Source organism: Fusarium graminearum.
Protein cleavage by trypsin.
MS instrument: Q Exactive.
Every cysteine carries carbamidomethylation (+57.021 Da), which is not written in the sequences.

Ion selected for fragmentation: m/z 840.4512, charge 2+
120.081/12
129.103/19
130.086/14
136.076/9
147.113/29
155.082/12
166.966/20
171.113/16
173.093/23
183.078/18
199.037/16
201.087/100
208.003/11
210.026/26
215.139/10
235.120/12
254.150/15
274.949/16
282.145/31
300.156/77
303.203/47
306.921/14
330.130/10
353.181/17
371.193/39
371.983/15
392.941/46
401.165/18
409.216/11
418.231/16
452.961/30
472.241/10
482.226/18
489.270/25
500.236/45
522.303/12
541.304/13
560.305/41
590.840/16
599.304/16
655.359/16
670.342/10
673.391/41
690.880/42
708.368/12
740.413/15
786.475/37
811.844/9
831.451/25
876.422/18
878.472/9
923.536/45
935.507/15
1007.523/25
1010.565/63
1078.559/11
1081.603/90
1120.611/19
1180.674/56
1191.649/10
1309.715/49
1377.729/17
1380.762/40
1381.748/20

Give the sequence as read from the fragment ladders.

For precursor m/z 840.4512 and charge 2+: neutral mass 1678.888 Da.

y series, C-terminal residue first, counted from water plus a proton (19.018):
y1 147.113: +128.095 = K
y(n) 303.203: +156.090 = a gap (could be R, or G + V, in either order)
y(n) 418.231: +115.028 = D
y(n) 489.270: +71.039 = A
y(n) 560.305: +71.035 = A
y(n) 673.391: +113.086 = L/I
y(n) 786.475: +113.084 = L/I
y(n) 923.536: +137.061 = H
y(n) 1010.565: +87.029 = S
y(n) 1081.603: +71.038 = A
y(n) 1180.674: +99.071 = V
y(n) 1309.715: +129.041 = E
y(n) 1380.762: +71.047 = A
MH+ minus the last y ion: 299.13 = a stretch of undetermined residues

Starting from a proton (1.007), the b series reads from the N-terminus:
b2 201.087: +200.080 = a gap (could be A + E, in either order)
b3 300.156: +99.069 = V
b4 371.193: +71.037 = A
b5 500.236: +129.043 = E
b6 599.304: +99.068 = V
b7 670.342: +71.038 = A
b(n) 1007.523: +337.181 = a stretch of undetermined residues
b(n) 1120.611: +113.088 = L/I
b(n) 1191.649: +71.038 = A

Putting the steps together: (200.080 Da)VAEVASHLLAAD(156.090 Da)K. This is not a full sequence. Read L as L or I.

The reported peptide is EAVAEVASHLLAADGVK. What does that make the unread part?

EA weighs 200.080, for the gap of 200.080.
GV weighs 156.090, for the gap of 156.090.
Peptide mass: 1678.889 Da (calculated).

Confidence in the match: very strong
Peaks accounted for: 129.103 y1-H2O, 130.086 y1-NH3, 147.113 y1, 171.113 AV internal, 173.093 a2, 183.078 b2-H2O, 201.087 b2, 282.145 b3-H2O, 300.156 b3, 303.203 y3, 353.181 b4-H2O, 371.193 b4, 418.231 y4, 472.241 y5-NH3, 482.226 b5-H2O, 489.270 y5, 500.236 b5, 541.304 y11^2, 560.305 y6, 590.840 y12^2, 599.304 b6, 655.359 y13^2, 670.342 b7, 673.391 y7, 690.880 y14^2, 740.413 y15^2, 786.475 y8, 831.451 parent-H2O^2, 876.422 b9-H2O, 923.536 y9, 1007.523 b10, 1010.565 y10, 1081.603 y11, 1120.611 b11, 1180.674 y12, 1191.649 b12, 1309.715 y13, 1380.762 y14